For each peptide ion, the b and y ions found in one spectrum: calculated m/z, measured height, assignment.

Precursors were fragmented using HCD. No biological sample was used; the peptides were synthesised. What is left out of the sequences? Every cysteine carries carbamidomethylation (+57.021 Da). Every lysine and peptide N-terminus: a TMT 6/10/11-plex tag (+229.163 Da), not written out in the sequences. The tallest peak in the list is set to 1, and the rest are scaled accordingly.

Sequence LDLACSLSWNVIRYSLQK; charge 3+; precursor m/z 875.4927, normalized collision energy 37
1389.703  0.06 [b10] | 1141.612  0.20 [y17^2+] | 1125.101  0.06 [b17^2+] | 1089.581  0.16 [b8] | 1084.098  0.43 [y16^2+] | 1027.556  0.22 [y15^2+] | 1002.549  0.11 [b7] | 992.038  0.18 [y14^2+] | 912.022  0.13 [y13^2+] | 889.465  0.21 [b6]
879.482  0.08 [b13^2+] | 868.506  0.16 [y12^2+] | 867.514  0.29 [y5] | 811.964  0.10 [y11^2+] | 802.433  0.17 [b5] | 768.448  0.04 [y10^2+] | 704.450  0.21 [y4] | 675.409  0.03 [y9^2+] | 642.402  0.29 [b4] | 617.418  0.14 [y3]
571.365  0.26 [b3] | 568.853  0.05 [y7^2+] | 504.334  0.19 [y2] | 458.281  1.00 [b2] | 376.276  0.40 [y1] | 343.254  0.27 [b1]

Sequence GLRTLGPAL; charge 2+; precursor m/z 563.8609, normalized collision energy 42
924.583  0.11 [b7] | 840.530  0.13 [y8] | 827.530  0.34 [b6] | 770.509  0.11 [b5] | 727.446  0.13 [y7] | 657.424  0.08 [b4] | 556.377  0.11 [b3] | 498.314  0.53 [b8^2+] | 470.297  0.05 [y5] | 462.795  0.92 [b7^2+]
414.269  0.63 [b6^2+] | 400.276  0.82 [b2] | 385.758  0.18 [b5^2+] | 357.213  0.42 [y4] | 329.216  0.39 [b4^2+] | 300.192  1.00 [y3] | 287.192  0.29 [b1] | 203.139  0.24 [y2] | 132.102  0.24 [y1]

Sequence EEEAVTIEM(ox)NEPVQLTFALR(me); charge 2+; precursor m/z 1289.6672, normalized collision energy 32
1962.036  0.03 [y17] | 1890.999  0.04 [y16] | 1791.931  0.21 [y15] | 1716.820  0.03 [b13] | 1690.883  0.07 [y14] | 1577.799  0.21 [y13] | 1520.699  0.23 [b11] | 1448.757  0.09 [y12] | 1391.656  0.03 [b10] | 1301.721  0.17 [y11]
1277.613  0.06 [b9] | 1187.678  0.14 [y10] | 1130.578  0.42 [b8] | 1058.636  0.64 [y9] | 1001.535  0.39 [b7] | 888.451  0.52 [b6] | 862.515  0.09 [y7] | 787.404  1.00 [b5] | 734.456  0.10 [y6] | 688.335  0.67 [b4]
621.372  0.15 [y5] | 617.298  0.40 [b3] | 520.324  0.08 [y4] | 488.255  0.27 [b2] | 373.256  0.07 [y3] | 359.213  0.18 [b1] | 302.219  0.04 [y2] | 189.135  0.21 [y1]

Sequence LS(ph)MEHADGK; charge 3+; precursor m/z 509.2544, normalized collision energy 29
907.395  0.02 [b5] | 770.336  0.20 [b4] | 619.361  0.85 [y4] | 548.324  1.00 [y3] | 547.233  0.12 [b7^2+] | 510.253  0.04 [b2] | 489.720  0.18 [b6^2+] | 454.201  0.50 [b5^2+] | 433.297  0.58 [y2] | 378.714  0.45 [y5^2+]
376.276  0.16 [y1] | 343.254  0.03 [b1]

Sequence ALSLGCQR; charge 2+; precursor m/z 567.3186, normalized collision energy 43
959.518  0.19 [b7] | 833.430  0.21 [y7] | 831.460  0.13 [b6] | 720.346  0.18 [y6] | 671.429  0.34 [b5] | 633.314  0.08 [y5] | 614.407  0.24 [b4] | 501.323  0.61 [b3] | 414.291  0.29 [b2] | 303.178  0.13 [y2]
301.207  0.54 [b1] | 175.119  1.00 [y1]

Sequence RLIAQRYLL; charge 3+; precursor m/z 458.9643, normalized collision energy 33
989.614  0.13 [y8] | 876.530  0.16 [y7] | 811.535  0.03 [b5] | 763.446  0.58 [y6] | 692.409  0.32 [y5] | 622.395  0.06 [b8^2+] | 565.853  0.06 [b7^2+] | 564.350  0.16 [y4] | 499.355  0.03 [b2] | 484.322  0.19 [b6^2+]
406.271  1.00 [b5^2+] | 342.242  0.29 [b4^2+] | 306.723  0.16 [b3^2+] | 250.181  0.19 [b2^2+] | 245.186  0.23 [y2] | 193.639  0.48 [b1^2+] | 132.102  0.68 [y1]

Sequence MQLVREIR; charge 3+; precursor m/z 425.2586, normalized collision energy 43
913.558  0.01 [y7] | 701.422  0.06 [b4] | 672.415  0.01 [y5] | 602.353  0.23 [b3] | 573.347  0.01 [y4] | 493.786  0.09 [b6^2+] | 489.269  1.00 [b2] | 457.283  0.09 [y7^2+] | 429.265  0.21 [b5^2+] | 417.246  0.23 [y3]
393.253  0.04 [y6^2+] | 361.211  0.81 [b1] | 336.711  0.04 [y5^2+] | 288.203  0.83 [y2] | 287.177  0.02 [y4^2+] | 175.119  0.82 [y1]

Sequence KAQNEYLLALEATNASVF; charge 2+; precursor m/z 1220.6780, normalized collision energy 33
1732.005  0.02 [b11] | 1602.962  0.04 [b10] | 1489.878  0.09 [b9] | 1418.841  0.10 [b8] | 1305.757  0.13 [b7] | 1192.673  0.09 [b6] | 1088.604  0.03 [b16^2+] | 1045.088  0.12 [b15^2+] | 1029.609  0.06 [b5] | 1009.570  0.07 [b14^2+]
952.548  0.07 [b13^2+] | 902.024  0.23 [b12^2+] | 900.567  0.03 [b4] | 866.506  0.46 [b11^2+] | 801.985  0.31 [b10^2+] | 786.524  0.03 [b3] | 745.443  1.00 [b9^2+] | 658.465  0.02 [b2] | 587.428  0.05 [b1] | 265.155  0.01 [y2]

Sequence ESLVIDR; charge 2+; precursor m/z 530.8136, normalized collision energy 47
886.508  0.02 [b6] | 702.414  0.07 [y6] | 658.397  0.16 [b4] | 615.382  0.02 [y5] | 559.329  0.43 [b3] | 502.298  0.04 [y4] | 446.245  0.42 [b2] | 403.230  0.05 [y3] | 359.213  0.20 [b1] | 290.146  0.06 [y2]
175.119  1.00 [y1]

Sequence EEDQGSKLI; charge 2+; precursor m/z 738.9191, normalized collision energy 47
875.394  0.12 [b6] | 874.556  0.06 [y6] | 788.362  0.19 [b5] | 746.497  0.07 [y5] | 731.341  0.20 [b4] | 689.476  0.06 [y4] | 616.830  0.05 [b7^2+] | 603.282  1.00 [b3] | 602.444  0.05 [y3] | 488.255  0.32 [b2]
359.213  0.47 [b1]

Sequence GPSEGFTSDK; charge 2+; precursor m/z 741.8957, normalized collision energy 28
1196.600  0.25 [y9] | 1107.516  0.49 [b9] | 1099.547  0.07 [y8] | 1012.515  0.05 [y7] | 992.489  0.08 [b8] | 905.457  0.09 [b7] | 883.472  0.30 [y6] | 826.451  0.06 [y5] | 804.409  0.13 [b6] | 679.382  0.24 [y4]
657.341  0.12 [b5] | 600.319  0.35 [b4] | 598.803  0.05 [y9^2+] | 578.335  0.21 [y3] | 491.303  0.10 [y2] | 471.276  0.11 [b3] | 376.276  1.00 [y1] | 287.192  0.31 [b1]

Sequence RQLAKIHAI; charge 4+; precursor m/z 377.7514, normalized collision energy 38
698.451  0.06 [b4] | 653.430  0.02 [b7^2+] | 584.900  0.20 [b6^2+] | 561.863  0.07 [y8^2+] | 528.358  0.64 [b5^2+] | 497.834  0.01 [y7^2+] | 459.635  0.02 [b8^3+] | 441.292  0.02 [y6^2+] | 435.956  0.19 [b7^3+] | 390.269  0.61 [b6^3+]
386.271  0.10 [b1] | 352.574  1.00 [b5^3+] | 349.729  0.06 [b4^2+] | 340.198  0.03 [y3] | 314.211  0.07 [b3^2+] | 257.669  0.06 [b2^2+] | 203.139  0.10 [y2] | 193.639  0.06 [b1^2+] | 132.102  0.28 [y1]

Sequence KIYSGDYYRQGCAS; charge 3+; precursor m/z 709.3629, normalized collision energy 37
1539.653  0.05 [y13] | 1426.569  0.06 [y12] | 1285.719  0.02 [b7] | 1263.506  0.12 [y11] | 1176.474  0.09 [y10] | 1122.656  0.04 [b6] | 1119.452  0.02 [y9] | 1004.425  0.35 [y8] | 975.501  0.03 [b12^2+] | 841.362  0.06 [y7]
802.945  0.05 [b9^2+] | 724.895  0.20 [b8^2+] | 700.512  0.03 [b2] | 678.299  0.05 [y6] | 643.363  0.39 [b7^2+] | 587.428  0.10 [b1] | 561.832  1.00 [b6^2+] | 522.198  0.02 [y5] | 504.318  0.04 [b5^2+] | 475.807  0.10 [b4^2+]
432.291  0.26 [b3^2+] | 350.760  0.27 [b2^2+] | 337.118  0.03 [y3] | 294.218  0.38 [b1^2+] | 177.087  0.04 [y2] | 106.050  0.04 [y1]